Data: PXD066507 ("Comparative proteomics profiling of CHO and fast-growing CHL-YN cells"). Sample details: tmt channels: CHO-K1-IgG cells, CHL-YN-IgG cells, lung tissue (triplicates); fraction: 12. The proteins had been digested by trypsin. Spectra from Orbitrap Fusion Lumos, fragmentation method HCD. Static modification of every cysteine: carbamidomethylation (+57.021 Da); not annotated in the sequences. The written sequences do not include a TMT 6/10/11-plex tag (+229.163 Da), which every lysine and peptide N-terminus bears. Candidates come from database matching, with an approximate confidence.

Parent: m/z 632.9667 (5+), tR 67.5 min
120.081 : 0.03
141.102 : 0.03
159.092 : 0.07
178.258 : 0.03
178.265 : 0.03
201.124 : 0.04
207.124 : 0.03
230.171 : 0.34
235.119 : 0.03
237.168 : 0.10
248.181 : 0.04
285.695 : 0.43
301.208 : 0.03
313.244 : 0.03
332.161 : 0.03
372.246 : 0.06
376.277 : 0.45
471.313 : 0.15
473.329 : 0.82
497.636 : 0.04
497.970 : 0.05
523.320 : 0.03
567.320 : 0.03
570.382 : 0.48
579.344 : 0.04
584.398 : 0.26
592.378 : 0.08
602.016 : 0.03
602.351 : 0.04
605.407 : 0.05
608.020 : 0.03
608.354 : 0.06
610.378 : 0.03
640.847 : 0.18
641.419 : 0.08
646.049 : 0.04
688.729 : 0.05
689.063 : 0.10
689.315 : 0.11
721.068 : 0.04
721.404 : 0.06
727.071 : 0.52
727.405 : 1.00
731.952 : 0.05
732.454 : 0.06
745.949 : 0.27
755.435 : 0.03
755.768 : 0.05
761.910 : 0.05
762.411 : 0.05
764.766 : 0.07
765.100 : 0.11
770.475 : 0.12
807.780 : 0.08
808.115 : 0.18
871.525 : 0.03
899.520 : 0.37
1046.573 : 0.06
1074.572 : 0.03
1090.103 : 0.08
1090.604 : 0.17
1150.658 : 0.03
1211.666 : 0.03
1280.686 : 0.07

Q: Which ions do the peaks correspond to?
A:
376.277 → y1+
473.329 → y2+
237.168 → y2++
570.382 → y3+
285.695 → y3++
641.419 → y4+
301.208 → b1+
372.246 → b2+
471.313 → b3+
584.398 → b4+
770.475 → b5+
899.520 → b6+
567.320 → b8++
745.949 → b9++
497.636 → b9+++
608.020 → b12+++
688.729 → b14+++
1090.103 → b15++
727.071 → b15+++
764.766 → b16+++
807.780 → b17+++
871.525 → a6+
201.124 → int(SI)
207.124 → int(PH-CO)
235.119 → int(PH)
332.161 → int(PFS)
592.378 → int(PHK)
689.315 → int(PFSIED)
120.081 → Imm-F
159.092 → Imm-W
230.171 → intact tag
497.970 → b9+++ iso1
608.354 → b12+++ iso1
689.063 → b14+++ iso1
727.405 → b15+++ iso1
765.100 → b16+++ iso1
808.115 → b17+++ iso1
1090.604 → b15++ iso1

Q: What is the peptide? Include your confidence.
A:
#1 AAVLWEPHKPFSIEDIEVAPPK (99%)

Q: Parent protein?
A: Alcohol dehydrogenase 1 (LOC100773005, A0A9J7JBM1), residues 12 to 33 (other genes whose proteins hold it: 2).

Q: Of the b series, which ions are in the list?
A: b1, b2, b3, b4, b5, b6, b8, b9, b12, b14, b15, b16 and b17.